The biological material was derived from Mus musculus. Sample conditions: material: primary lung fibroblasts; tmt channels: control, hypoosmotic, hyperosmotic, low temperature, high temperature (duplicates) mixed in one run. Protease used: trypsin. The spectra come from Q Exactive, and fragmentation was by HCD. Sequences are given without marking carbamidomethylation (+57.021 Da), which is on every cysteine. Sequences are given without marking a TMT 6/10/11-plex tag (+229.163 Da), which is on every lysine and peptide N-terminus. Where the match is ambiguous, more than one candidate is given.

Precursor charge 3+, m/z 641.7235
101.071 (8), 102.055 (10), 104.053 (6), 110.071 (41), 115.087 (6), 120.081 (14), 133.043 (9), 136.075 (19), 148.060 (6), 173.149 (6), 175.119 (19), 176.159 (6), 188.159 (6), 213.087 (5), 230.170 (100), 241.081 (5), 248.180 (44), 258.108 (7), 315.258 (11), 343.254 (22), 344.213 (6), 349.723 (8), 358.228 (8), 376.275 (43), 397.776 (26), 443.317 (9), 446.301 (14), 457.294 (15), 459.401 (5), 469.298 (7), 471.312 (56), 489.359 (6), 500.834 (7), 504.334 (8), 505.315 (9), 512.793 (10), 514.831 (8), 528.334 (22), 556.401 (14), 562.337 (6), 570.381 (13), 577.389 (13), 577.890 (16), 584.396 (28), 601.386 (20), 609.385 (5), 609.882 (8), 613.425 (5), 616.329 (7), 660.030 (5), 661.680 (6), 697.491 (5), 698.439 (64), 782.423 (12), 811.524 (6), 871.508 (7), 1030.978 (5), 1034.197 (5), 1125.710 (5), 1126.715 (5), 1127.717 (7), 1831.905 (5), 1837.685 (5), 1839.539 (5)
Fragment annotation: {"y1": 376.275, "y2": 505.315, "y3": 562.337, "y5": 782.423, "b4": 697.491, "b5 2+": 397.776, "b6 2+": 446.301, "b7 2+": 514.831, "immonium E": 102.055, "immonium H": 110.071, "immonium Y": 136.075, "cleaved tag": 230.170}
Peptide: RIVVPPHLGYGEK [very high]
Modifications: only the fixed ones
Elemental formula: C84[13C]8H149N21[15N]2O21
Theoretical neutral mass: 1922.1507 Da
Intensity explained: 33%
Backbone bonds with an ion: 8 of 12
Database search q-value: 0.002
Source protein: Peptidyl-prolyl cis-trans isomerase FKBP9 (Fkbp9, Q9Z247)
Position in protein: 332-344
Measured neutral mass: 1922.149 Da
Residues the ladder does not order: R1-V4, G9-Y10